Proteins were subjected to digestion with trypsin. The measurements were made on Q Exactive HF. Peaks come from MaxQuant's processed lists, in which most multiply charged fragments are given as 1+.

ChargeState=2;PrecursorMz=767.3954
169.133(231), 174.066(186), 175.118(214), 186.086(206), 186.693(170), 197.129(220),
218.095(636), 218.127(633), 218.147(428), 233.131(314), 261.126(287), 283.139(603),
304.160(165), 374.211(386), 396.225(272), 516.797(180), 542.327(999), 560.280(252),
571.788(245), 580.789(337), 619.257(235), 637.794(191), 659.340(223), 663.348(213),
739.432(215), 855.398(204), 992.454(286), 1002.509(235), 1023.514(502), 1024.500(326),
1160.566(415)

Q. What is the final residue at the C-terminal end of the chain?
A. Lysine, i.e. K.

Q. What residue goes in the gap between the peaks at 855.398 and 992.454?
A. The two peaks differ by 137.056; this matches histidine (H), residue mass 137.059.

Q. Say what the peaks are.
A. 542.33 y5 | 1023.51 y9 | 1160.57 y10 | 580.79 y10^2 | 261.13 b2 | 374.21 b3 | 855.40 b7 | 992.45 b8 | 637.79 b11^2 | 571.79 y10-H2O^2 | 197.13 b2-CH4SO | 233.13 a2 | 186.09 int GQ | 283.14 int PGQ

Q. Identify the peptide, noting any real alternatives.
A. M[Oxidation]LLHSEQHPGQLK
Confidence: very strong

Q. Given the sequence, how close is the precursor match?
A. Since the calculated m/z is 767.3958, the error works out to -0.5 ppm.

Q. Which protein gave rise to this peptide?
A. Pyrroline-5-carboxylate reductase 1, mitochondrial (PYCR1, P32322), residues 216 to 228.

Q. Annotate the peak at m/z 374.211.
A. m/z: 374.211 | Ion: b3 | Description: the first 3 residues (MLL), charge 1+